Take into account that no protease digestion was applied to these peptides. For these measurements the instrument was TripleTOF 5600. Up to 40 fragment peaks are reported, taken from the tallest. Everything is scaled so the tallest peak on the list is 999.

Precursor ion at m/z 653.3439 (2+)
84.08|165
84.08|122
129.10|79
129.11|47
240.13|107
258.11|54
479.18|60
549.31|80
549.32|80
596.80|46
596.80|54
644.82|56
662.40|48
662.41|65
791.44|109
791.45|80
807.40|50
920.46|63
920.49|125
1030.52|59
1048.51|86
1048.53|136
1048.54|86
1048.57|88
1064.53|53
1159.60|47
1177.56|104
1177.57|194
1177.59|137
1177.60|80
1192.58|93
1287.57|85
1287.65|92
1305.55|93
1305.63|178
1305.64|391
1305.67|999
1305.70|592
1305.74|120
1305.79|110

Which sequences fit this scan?
KEQEEINFRL
Est. probability: 99%

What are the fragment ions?
immonium K-17 84.08
y9 1177.59
y7 920.49
y6 791.44
b2-18 240.13
y8 1048.54
y4 549.31
y8-18 1030.52
precursor-17^2+ 644.82
y5 662.40

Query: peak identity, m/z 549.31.
m/z 549.31 is y4: the last 4 residues (NFRL), charge 1+.

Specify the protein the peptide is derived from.
Rab11 family-interacting protein 4 (RAB11FIP4, Q86YS3), residues 605 to 614.

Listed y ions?
y4, y5, y6, y7, y8 and y9.